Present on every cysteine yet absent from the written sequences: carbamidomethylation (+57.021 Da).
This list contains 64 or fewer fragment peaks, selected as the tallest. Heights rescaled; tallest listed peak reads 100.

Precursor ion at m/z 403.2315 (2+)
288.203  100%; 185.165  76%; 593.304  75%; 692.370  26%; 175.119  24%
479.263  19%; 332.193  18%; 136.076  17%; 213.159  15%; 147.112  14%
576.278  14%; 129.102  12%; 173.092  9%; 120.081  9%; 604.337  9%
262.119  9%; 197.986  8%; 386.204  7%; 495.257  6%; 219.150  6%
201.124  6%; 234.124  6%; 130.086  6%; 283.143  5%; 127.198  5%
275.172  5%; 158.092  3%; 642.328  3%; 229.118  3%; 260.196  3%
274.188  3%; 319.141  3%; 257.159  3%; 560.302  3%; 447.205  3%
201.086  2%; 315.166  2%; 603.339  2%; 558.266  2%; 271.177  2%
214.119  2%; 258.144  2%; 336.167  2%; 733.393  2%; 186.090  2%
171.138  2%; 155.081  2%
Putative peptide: LVNFGQK [uncertain]; else IVNFGQK [uncertain]
Ion assignments for the first candidate: a2 185.165; y5 593.304; y6 692.370; y4 479.263; y3 332.193; b2 213.159; y1 147.112; y5-NH3 576.278; y1-H2O 129.102; Imm-F 120.081; internal-NF 262.119; internal-NF-CO 234.124; y1-NH3 130.086; y2 275.172; b6-NH3 642.328; internal-NFG 319.141; y2-H2O 257.159; y3-NH3 315.166; internal-VN 214.119; y2-NH3 258.144

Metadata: The sample was digested using trypsin. Fragmentation method: HCD.